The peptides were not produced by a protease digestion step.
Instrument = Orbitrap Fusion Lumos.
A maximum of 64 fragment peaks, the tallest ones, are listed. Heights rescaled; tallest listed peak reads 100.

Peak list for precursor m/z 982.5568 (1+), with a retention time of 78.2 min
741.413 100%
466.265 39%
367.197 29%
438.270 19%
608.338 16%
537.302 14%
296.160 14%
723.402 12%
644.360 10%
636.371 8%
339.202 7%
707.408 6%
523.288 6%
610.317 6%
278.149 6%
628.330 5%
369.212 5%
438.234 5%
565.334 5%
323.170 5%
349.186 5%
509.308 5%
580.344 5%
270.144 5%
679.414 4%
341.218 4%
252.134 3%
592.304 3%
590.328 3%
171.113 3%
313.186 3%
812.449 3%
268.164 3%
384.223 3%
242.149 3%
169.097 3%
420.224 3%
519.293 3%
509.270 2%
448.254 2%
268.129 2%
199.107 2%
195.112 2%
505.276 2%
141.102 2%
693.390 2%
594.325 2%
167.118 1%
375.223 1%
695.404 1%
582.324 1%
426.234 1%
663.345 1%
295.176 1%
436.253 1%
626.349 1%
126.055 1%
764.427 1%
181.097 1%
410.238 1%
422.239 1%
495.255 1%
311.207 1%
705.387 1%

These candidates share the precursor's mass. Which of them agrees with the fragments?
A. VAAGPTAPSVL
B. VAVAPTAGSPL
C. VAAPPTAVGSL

Answer: C
Number of matched b and y ions: 4 for A, 4 for B and 12 for C.

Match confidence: 99%
Interpreted peaks: y8 (741.413) | internal PPTAV (466.265) | internal APPT (367.197) | b7 (608.338) | b6 (537.302) | internal PPT (296.160) | y8-H2O (723.402) | y7 (644.360) | b4 (339.202) | b8 (707.408) | internal PPTAVG (523.288) | internal PPT-H2O (278.149) | internal PTAV (369.212) | a6 (509.308) | a7 (580.344) | internal PTA (270.144) | a8 (679.414) | internal PTA-H2O (252.134) | b7-H2O (590.328) | b2 (171.113) | y9 (812.449) | b3 (242.149) | internal AP (169.097) | b6-H2O (519.293) | internal PT (199.107) | internal PP (195.112) | internal AP-CO (141.102) | internal PP-CO (167.118) | y4 (375.223) | internal PTAVG (426.234) | b5 (436.253) | y7-H2O (626.349) | b9 (764.427) | internal PT-H2O (181.097) | a4 (311.207)